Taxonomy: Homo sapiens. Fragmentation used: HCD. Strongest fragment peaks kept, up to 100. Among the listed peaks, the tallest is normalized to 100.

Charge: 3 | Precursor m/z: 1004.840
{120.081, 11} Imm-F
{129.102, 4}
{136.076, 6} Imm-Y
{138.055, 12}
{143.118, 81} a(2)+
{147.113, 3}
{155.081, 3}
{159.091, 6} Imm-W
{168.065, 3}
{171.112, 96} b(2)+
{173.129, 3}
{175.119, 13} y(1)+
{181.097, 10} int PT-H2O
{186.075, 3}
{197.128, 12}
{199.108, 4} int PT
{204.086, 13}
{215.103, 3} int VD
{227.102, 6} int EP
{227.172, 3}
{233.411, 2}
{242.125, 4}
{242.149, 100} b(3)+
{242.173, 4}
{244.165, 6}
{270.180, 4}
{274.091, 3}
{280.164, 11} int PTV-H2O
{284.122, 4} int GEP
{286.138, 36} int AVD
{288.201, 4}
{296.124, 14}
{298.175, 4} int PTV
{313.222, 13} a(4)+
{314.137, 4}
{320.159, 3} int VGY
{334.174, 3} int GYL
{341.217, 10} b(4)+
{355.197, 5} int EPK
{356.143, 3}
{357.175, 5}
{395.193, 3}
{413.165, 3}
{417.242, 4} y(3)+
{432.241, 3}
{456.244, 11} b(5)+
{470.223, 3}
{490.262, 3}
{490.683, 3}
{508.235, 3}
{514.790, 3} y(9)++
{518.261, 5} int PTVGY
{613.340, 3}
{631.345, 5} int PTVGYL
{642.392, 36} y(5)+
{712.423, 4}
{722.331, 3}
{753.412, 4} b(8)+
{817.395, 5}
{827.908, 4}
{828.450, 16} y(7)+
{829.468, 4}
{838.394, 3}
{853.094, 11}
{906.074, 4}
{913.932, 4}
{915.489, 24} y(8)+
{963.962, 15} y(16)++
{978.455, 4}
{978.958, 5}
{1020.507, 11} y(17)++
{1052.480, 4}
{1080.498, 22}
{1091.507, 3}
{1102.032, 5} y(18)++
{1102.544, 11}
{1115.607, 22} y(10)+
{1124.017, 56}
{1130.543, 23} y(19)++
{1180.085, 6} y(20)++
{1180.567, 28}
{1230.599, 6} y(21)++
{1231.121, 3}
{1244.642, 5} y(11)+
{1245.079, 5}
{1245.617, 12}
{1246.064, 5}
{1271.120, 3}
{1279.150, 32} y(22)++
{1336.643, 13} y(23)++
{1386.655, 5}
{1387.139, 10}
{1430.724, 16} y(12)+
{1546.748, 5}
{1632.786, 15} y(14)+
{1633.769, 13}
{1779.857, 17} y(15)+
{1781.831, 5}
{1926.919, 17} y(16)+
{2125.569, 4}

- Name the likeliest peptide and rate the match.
  GIAVDPTVGYLFFSDWESLSGEPKLER (prob. 0.99)